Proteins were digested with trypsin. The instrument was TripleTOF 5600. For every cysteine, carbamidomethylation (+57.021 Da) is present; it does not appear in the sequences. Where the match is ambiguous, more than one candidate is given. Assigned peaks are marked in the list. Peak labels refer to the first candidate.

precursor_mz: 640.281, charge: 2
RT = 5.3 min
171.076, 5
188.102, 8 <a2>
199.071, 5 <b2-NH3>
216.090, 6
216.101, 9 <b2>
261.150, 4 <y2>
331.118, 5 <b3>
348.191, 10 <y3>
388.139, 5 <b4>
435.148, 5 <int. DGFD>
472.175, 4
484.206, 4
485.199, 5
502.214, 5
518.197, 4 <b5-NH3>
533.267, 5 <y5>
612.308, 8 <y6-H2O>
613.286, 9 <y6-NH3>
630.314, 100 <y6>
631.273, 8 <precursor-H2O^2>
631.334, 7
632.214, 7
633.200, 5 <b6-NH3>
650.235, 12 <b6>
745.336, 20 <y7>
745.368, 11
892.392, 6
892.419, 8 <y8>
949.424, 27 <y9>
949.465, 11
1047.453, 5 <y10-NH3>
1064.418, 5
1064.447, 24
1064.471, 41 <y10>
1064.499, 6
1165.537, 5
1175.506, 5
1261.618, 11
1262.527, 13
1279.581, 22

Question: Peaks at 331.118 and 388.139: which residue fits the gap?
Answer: The gap is 57.021, which matches glycine (G), residue mass 57.021.

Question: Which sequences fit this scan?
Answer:
* NTDGFDPGQSNK - firm, 99%

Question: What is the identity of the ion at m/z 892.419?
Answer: m/z 892.419 is assigned as y8, that is, the last 8 residues (FDPGQSNK), charge 1+.